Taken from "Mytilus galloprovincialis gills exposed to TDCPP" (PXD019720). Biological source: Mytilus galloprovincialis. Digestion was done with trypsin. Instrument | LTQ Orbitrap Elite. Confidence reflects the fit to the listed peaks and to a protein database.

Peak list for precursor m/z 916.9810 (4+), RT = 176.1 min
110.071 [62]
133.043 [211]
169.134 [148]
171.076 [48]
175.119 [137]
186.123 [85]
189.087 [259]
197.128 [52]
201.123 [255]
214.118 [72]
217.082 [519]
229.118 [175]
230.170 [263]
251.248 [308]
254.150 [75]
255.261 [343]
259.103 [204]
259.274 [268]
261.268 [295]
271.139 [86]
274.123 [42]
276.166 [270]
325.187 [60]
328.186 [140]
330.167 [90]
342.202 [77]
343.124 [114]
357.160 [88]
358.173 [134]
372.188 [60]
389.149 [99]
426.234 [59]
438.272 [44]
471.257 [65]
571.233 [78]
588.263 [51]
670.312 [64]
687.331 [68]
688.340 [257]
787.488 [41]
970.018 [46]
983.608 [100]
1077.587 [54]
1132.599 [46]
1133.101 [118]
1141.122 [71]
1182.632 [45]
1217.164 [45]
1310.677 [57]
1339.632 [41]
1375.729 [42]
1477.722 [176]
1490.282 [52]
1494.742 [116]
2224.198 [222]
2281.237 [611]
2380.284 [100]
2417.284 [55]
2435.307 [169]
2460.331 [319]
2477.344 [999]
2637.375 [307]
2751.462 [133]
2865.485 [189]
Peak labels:
175.119 y(1) +R
276.166 y(2) +T
688.340 y(5) +PWE
1494.742 y(12)
970.018 y(14)^2+ +SK[TMT6plex]
2224.198 y(17) +ALT
2281.237 y(18) +G
1141.122 y(18)^2+
2380.284 y(19) +V
2477.344 y(20) +P
2637.375 y(21) +C[Carbamidomethyl]
2865.485 y(23) +DL
217.082 b(2) +SE
330.167 b(3) +L
588.263 b(6) +SGN
687.331 b(7) +V
1375.729 b(24)^2+
1477.722 y(12)-NH3
1132.599 y(18)-NH3^2+
2460.331 y(20)-NH3
1310.677 y(21)-NH3^2+
571.233 b(6)-NH3
670.312 b(7)-NH3
189.087 a(2)
169.134 internal-PV-CO
186.123 internal-NV-CO
197.128 internal-PV
201.123 internal-LS
214.118 internal-NV
229.118 internal-ID
254.150 internal-PVG
259.103 internal-SGN
271.139 internal-GNV
274.123 internal-LC[Carbamidomethyl]
325.187 internal-PVGA
328.186 internal-VID
342.202 internal-IDL
357.160 internal-C[Carbamidomethyl]PV
358.173 internal-SGNV
372.188 internal-LSGN
389.149 internal-DLC[Carbamidomethyl]
438.272 internal-PVGAL
133.043 immonium C(cam)
230.170 intact tag
1133.101 y(18)-NH3^2+ 13C
Suggested sequence: SELSGNVIDLC[Carbamidomethyl]PVGALTSK[TMT6plex]PYAFTARPWETR
ID confidence: 99%
Mass error: +0.7 ppm
Explained intensity: 77%
Bonds covered: 16 of 30
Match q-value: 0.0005
Residues the ladder does not order: S1-E2, S4-N6, D9-L10, A15-T17, S18-K19, P20-T24, A25-R26, P27-E29